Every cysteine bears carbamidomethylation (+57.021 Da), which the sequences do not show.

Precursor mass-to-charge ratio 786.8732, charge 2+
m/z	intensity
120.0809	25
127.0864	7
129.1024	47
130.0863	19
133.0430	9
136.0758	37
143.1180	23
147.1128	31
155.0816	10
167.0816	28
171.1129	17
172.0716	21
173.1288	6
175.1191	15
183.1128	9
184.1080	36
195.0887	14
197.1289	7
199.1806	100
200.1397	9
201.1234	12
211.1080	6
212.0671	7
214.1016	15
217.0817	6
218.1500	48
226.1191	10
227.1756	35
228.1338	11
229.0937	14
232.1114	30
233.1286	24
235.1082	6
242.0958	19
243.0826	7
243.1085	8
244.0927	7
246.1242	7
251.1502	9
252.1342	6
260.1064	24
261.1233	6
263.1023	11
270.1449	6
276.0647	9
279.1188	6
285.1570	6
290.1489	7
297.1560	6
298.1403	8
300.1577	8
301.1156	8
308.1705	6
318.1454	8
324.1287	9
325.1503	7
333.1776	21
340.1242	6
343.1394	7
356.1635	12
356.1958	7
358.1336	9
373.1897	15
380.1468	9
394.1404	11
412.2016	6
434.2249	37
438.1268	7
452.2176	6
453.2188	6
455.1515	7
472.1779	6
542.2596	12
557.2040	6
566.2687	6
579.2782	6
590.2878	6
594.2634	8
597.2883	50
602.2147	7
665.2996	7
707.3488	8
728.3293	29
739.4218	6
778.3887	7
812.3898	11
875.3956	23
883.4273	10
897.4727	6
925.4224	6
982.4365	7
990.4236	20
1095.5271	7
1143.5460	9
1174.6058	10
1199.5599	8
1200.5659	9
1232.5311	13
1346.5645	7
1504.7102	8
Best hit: LLNGGQDFMYTDAK, near certain, 99%
Molecular formula: C69H105N17O23S | Calculated monoisotopic mass: 1571.7290 Da | Matched intensity: 47% | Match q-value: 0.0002 | Protein: Peptidase S9 prolyl oligopeptidase catalytic domain-containing protein (TDE_0100, Q73RI8) | Location: 237-250 | Taxon: Treponema denticola | Order not shown by the fragments: G4-Q6
What each peak is: a2 at 199.1806 | y5 at 597.2883 | y2 at 218.1500 | y1-18 at 129.1024 | imm(Y) at 136.0758 | y4 at 434.2249 | b2 at 227.1756 | y1 at 147.1128 | y6 at 728.3293 | imm(F) at 120.0809 | y7 at 875.3956 | y3 at 333.1776 | y8 at 990.4236 | y1-17 at 130.0863 | int. NGG at 229.0937 | y11 at 1232.5311 | y2-17 at 201.1234 | int. DFM at 394.1404 | int. YTD at 380.1468 | y2-18 at 200.1397 | int. GGQD at 358.1336 | int. GGQ at 243.1085 | int. GQD at 301.1156 | y12 at 1346.5645 | int. LNG at 285.1570 | y5-18 at 579.2782 | int. DFMY at 557.2040

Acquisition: The sample analysed here came from Treponema denticola ATCC 35405. Sample conditions: strain: ATCC 35405. The digestion used trypsin. What were the spectra measured on? Q Exactive.